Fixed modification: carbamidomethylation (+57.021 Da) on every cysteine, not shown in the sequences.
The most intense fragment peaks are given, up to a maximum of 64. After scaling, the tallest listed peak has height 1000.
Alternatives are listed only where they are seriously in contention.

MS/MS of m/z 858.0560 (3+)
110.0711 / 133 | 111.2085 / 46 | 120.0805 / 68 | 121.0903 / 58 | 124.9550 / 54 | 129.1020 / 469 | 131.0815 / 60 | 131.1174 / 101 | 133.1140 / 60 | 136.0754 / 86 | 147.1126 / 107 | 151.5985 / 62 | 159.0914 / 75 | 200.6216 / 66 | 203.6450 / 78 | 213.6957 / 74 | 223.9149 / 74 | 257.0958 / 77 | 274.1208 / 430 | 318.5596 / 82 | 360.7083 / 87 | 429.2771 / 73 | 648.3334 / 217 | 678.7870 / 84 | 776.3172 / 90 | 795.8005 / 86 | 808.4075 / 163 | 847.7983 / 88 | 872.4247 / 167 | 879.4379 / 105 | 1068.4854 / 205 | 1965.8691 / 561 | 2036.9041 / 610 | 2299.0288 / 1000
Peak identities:
147.1126: y(1)
808.4075: y(8)
879.4379: y(9)
1965.8691: y(18)
2036.9041: y(19)
1068.4854: y(20)^2+
2299.0288: y(21)
274.1208: b(2)
129.1020: y(1)-H2O
120.0805: imm F
136.0754: imm Y
Peptide matches: {"LCYVALDFEQEMATAASSSSLEK with a sodium ion in place of a proton (+21.982 Da) (unlocalised)": "about even"}
Observed mass: 2571.146 Da

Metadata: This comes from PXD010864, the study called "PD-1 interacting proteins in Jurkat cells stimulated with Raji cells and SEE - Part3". Sample from Homo sapiens. Sample details: strain: Jurkat T cells with Raji B cells; material: cell lysate; extract: Strep-Tactin affinity purification of PD-1 complexes. Digest: trypsin. Acquisition instrument: Orbitrap Fusion Lumos. Where isotope peaks gave a fragment's charge, it was converted to its singly charged m/z.